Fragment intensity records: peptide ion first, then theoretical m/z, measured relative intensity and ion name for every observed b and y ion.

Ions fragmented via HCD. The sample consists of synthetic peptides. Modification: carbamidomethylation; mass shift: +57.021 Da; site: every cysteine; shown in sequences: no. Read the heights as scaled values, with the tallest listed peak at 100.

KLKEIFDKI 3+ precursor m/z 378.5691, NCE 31
132.102 38 y1
242.186 63 b2
250.166 4 b4²⁺
260.197 100 y2
261.650 12 y4²⁺
318.192 2 y5²⁺
370.281 9 b3
375.224 66 y3
437.755 8 b7²⁺
446.761 18 y7²⁺
499.324 13 b4
501.803 3 b8²⁺
503.303 10 y8²⁺
522.292 83 y4
612.408 8 b5
635.376 13 y5
759.476 4 b6
764.419 20 y6
874.503 11 b7
892.514 22 y7

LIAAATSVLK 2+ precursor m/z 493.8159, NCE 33
147.113 7 y1
227.175 31 b2
260.197 7 y2
298.213 7 b3
359.265 4 y3
369.250 1 b4
380.732 1 y8²⁺
446.297 5 y4
547.345 7 y5
618.382 14 y6
689.419 24 y7
760.456 100 y8
873.540 6 y9

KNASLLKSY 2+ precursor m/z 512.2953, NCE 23
182.081 32 y1
243.145 6 b2
269.113 97 y2
314.182 6 b3
378.242 4 b7²⁺
397.208 31 y3
421.758 58 b8²⁺
510.292 15 y4
514.298 17 b5
623.376 7 y5
627.382 70 b6
710.408 19 y6
755.477 100 b7
781.445 31 y7
895.488 97 y8

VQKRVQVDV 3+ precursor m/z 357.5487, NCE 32
118.086 100 y1
228.134 54 b2
233.113 27 y2
256.669 15 b4²⁺
356.229 26 b3
370.232 20 b6²⁺
477.280 19 b8²⁺
512.330 58 b4
611.399 37 b5
739.457 50 b6

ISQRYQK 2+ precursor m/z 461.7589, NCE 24
147.113 100 y1
201.123 29 b2
275.171 17 y2
405.217 95 y6²⁺
722.394 45 y5
776.405 74 b6
809.426 93 y6